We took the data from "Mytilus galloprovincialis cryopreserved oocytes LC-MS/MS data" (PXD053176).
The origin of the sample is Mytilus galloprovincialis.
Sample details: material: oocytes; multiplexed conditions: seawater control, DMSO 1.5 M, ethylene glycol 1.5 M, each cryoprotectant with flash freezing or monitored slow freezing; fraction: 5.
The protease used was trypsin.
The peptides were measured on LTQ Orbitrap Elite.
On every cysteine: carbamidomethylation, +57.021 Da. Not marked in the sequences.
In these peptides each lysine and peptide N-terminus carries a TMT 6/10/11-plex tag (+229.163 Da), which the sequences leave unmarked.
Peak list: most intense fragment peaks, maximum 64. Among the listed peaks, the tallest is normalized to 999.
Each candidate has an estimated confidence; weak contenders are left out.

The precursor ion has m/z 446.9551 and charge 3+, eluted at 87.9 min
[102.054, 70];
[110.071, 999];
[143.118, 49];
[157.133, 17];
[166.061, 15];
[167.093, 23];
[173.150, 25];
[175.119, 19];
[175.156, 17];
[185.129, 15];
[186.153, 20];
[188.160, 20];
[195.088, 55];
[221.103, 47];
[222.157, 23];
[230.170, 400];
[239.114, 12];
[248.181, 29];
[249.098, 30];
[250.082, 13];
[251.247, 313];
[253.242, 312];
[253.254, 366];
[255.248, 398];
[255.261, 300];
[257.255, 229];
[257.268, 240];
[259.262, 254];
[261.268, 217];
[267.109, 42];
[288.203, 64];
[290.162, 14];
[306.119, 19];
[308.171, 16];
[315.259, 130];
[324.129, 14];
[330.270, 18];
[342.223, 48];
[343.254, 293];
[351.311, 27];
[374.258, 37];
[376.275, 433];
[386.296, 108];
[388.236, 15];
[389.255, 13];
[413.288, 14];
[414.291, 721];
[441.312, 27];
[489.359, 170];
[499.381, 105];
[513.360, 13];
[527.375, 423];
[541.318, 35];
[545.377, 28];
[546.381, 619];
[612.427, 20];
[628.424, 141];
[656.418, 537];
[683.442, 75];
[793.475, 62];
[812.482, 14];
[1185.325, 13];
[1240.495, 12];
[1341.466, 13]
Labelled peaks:
102.054  E immonium
110.071  H immonium
157.133  int(AI-CO)
167.093  int(HG-CO)
185.129  int(AI)
195.088  int(HG)
230.170  cleaved tag
239.114  int(EH-CO)
249.098  int(EH-H2O)
267.109  int(EH)
306.119  int(EHG-H2O)
308.171  int(HGI)
315.259  a1
324.129  int(EHG)
342.223  y4++
343.254  b1
376.275  y1
386.296  a2
388.236  b5-H2O++
414.291  b2
489.359  y2
499.381  a3
527.375  b3
546.381  y3
628.424  a4
656.418  b4
683.442  y4
793.475  b5
812.482  y5
Putative peptide: LAIEHGIK
Estimated probability: 0.99
Other possibilities: n/a
PTMs: only the fixed ones
Molecular formula: C56[13C]8H109N13[15N]2O15
Precursor error: -0.1 ppm
Protein: Ras-related protein Rab-8A (MGAL_10B080464, A0A8B6CVN8)
Location: 139-146
Species: Mytilus galloprovincialis
Measured neutral mass: 1337.843 Da